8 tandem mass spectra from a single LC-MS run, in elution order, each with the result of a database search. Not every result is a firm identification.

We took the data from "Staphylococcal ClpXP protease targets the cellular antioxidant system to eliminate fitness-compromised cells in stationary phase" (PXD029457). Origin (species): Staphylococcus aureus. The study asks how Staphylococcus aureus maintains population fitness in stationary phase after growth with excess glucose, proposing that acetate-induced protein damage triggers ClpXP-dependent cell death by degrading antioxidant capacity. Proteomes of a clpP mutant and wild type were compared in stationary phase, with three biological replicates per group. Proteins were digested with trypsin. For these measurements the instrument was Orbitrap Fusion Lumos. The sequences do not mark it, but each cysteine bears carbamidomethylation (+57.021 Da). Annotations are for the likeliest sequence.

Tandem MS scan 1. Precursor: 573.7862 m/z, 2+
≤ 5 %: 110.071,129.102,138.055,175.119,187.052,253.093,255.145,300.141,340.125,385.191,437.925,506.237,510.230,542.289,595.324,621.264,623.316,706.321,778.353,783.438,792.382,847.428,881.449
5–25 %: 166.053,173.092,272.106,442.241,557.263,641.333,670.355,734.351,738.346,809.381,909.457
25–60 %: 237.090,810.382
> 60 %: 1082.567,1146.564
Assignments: none
Top candidate: unassigned
Neutral mass: 1145.558 Da

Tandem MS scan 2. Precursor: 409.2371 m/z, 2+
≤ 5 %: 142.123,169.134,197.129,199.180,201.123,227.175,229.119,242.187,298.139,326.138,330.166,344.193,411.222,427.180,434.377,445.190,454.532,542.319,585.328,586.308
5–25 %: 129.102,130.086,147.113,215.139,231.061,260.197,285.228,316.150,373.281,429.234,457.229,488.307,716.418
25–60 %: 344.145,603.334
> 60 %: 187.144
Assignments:
m/z 147.11: y1
m/z 260.20: y2
m/z 373.28: y3
m/z 488.31: y4
m/z 603.33: y5
m/z 716.42: y6
m/z 215.14: b2
m/z 330.17: b3
m/z 445.19: b4
m/z 129.10: y1-H2O
m/z 130.09: y1-NH3
m/z 242.19: y2-H2O
m/z 585.33: y5-H2O
m/z 586.31: y5-NH3
m/z 197.13: b2-H2O
m/z 427.18: b4-H2O
m/z 187.14: a2
m/z 199.18: internal-LL-CO
m/z 201.12: internal-LD-CO
m/z 227.18: internal-LL
m/z 229.12: internal-LD
m/z 231.06: internal-DD
m/z 344.15: internal-LDD
m/z 457.23: internal-LDDL
Top candidate: TLDDLLK (0.95)
Error: +0.4 ppm | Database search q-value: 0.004 | Neutral mass: 816.460 Da | Order not fixed by the main ion series: none

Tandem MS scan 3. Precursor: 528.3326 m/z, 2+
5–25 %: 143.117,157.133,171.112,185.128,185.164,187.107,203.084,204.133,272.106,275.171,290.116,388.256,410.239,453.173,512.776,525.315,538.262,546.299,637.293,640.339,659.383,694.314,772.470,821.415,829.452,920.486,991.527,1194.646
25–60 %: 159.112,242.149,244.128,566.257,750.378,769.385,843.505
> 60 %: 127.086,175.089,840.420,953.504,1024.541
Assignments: none
Top candidate: no confident match
Neutral mass: 1054.651 Da

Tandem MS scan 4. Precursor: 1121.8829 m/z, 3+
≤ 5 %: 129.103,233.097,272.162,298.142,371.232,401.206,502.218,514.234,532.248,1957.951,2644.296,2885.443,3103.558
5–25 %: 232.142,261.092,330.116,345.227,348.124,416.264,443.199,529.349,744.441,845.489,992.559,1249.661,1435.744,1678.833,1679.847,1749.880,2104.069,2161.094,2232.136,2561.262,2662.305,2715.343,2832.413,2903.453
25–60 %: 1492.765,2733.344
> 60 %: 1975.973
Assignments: none
Top candidate: unknown
Neutral mass: 3362.627 Da

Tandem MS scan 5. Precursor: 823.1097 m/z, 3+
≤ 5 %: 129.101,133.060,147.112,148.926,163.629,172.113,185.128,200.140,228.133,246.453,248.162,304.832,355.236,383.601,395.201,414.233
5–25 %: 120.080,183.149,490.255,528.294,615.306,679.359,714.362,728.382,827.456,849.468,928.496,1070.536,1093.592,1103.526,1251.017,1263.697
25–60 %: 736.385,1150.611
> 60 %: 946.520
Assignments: none
Top candidate: unidentified
Neutral mass: 2466.307 Da

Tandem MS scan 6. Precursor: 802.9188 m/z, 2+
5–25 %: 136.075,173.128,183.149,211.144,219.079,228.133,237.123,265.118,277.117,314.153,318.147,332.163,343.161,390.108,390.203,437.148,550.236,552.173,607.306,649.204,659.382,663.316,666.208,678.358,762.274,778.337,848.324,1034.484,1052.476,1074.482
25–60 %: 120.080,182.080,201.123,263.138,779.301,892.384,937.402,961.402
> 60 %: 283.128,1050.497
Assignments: none
Top candidate: no confident match
Neutral mass: 1603.823 Da

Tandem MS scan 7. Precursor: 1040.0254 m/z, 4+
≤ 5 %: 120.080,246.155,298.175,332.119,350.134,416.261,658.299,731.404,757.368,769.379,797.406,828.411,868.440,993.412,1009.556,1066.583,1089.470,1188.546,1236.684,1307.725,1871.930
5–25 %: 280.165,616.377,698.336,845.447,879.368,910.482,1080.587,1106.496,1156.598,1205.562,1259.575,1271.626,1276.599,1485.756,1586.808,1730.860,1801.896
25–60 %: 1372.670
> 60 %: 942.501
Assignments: none
Top candidate: unassigned
Neutral mass: 4156.072 Da

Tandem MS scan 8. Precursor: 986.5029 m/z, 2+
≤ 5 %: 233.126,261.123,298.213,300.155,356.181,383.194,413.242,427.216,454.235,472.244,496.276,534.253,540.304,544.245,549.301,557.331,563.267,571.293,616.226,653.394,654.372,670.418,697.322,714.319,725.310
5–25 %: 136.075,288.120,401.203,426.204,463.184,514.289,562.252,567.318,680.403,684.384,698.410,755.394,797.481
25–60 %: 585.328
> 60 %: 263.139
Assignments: none
Top candidate: none found
Neutral mass: 1970.991 Da